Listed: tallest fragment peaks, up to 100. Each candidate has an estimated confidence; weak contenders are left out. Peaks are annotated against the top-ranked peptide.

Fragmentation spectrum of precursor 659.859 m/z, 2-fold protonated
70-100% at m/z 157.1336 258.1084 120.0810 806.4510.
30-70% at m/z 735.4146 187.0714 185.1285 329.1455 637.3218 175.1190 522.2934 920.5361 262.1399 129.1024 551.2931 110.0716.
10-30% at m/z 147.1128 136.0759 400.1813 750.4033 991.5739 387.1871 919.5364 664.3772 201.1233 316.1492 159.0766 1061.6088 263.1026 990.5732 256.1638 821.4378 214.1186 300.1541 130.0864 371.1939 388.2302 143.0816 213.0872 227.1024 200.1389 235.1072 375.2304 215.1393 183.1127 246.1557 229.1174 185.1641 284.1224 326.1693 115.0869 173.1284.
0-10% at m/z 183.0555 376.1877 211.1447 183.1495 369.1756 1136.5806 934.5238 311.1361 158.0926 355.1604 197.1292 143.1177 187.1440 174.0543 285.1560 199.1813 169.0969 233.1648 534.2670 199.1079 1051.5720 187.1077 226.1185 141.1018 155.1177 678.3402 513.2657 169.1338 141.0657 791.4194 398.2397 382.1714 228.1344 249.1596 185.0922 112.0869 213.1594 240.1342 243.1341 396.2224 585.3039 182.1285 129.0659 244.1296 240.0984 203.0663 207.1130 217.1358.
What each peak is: 175.1190 (y1 +R) | 388.2302 (y4 +GGV) | 551.2931 (y5 +Y) | 664.3772 (y6 +L) | 735.4146 (y7 +A) | 806.4510 (y8 +A) | 919.5364 (y9 +L) | 990.5732 (y10 +A) | 1061.6088 (y11 +A) | 187.0714 (b2 +DA) | 258.1084 (b3 +A) | 329.1455 (b4 +A) | 400.1813 (b5 +A) | 513.2657 (b6 +L) | 158.0926 (y1-17) | 534.2670 (y5-17) | 240.0984 (b3-18) | 311.1361 (b4-18) | 382.1714 (b5-18) | 159.0766 (a2) | 214.1186 (int(AAA)) | 256.1638 (int(AAL)) | 285.1560 (int(AAAA)) | 112.0869 (imm R-17) | 136.0759 (imm Y)
Likeliest peptide: DAAAALAALYGGVR
Certainty: 0.99
PTMs: none | Calculated mass: 1317.7041 Da | Protein: SFRICE_041171 (SFRICE_041171, A0A2H1W6S9) | Residues: 23-36 | Precursor neutral mass: 1317.703 Da | Order taken from the database: D1-A2, G11-V13

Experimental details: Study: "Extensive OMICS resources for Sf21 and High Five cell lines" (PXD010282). The study's record names Spodoptera frugiperda and Trichoplusia ni. Conditions of this sample: strain: Sf21; material: cells; extract: tryptic peptides, high pH reversed-phase prefractionated; method: MaxQuant Andromeda peak list, HCD FTMS. Digestion was done with trypsin. The software merged each recognised isotope cluster into one peak at charge 1.